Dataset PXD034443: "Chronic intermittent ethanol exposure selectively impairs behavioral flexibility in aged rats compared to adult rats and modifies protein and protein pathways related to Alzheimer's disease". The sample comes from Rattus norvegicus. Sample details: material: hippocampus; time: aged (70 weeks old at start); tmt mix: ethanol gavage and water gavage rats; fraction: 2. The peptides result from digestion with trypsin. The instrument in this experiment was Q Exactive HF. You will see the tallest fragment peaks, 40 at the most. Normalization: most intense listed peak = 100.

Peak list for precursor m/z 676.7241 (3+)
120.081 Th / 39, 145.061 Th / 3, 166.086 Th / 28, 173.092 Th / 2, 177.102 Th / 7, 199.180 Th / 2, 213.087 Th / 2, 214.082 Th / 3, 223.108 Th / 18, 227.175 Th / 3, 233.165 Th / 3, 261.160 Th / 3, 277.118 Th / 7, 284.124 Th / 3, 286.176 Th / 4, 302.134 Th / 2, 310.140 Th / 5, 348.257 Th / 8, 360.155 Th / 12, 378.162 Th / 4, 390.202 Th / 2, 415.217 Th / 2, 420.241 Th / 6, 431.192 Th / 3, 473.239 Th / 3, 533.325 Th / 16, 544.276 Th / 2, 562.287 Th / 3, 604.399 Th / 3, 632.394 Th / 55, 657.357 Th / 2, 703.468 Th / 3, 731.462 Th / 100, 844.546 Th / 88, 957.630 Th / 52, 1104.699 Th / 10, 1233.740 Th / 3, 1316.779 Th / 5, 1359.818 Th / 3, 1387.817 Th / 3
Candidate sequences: {"[+304.2071]-DLVVLLFETALLSSGF": "99%"}
Calculated monoisotopic mass: 2027.1515 Da | Error: -0.5 ppm | Intensity explained: 90% | Cleavages seen: 11 of 15 | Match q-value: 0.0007 | Neutral mass: 2027.150 Da
Peak assignments:
- 731.462: b4
- 844.546: b5
- 632.394: b3
- 957.630: b6
- 120.081: imm F
- 166.086: y1
- 223.108: y2
- 533.325: b2
- 1104.699: b7
- 277.118: int. FE
- 420.241: b1
- 310.140: y3
- 1316.779: b9-H2O
- 286.176: int. TAL
- 604.399: a3
- 233.165: int. LF-CO
- 261.160: int. LF
- 1387.817: b10-H2O
- 284.124: int. ETA-H2O
- 703.468: a4
- 1233.740: b8
- 145.061: int. SG
- 227.175: int. LL
- 173.092: int. TA
- 415.217: int. ETAL
- 199.180: int. LL-CO
- 302.134: int. ETA
- 390.202: int. LFE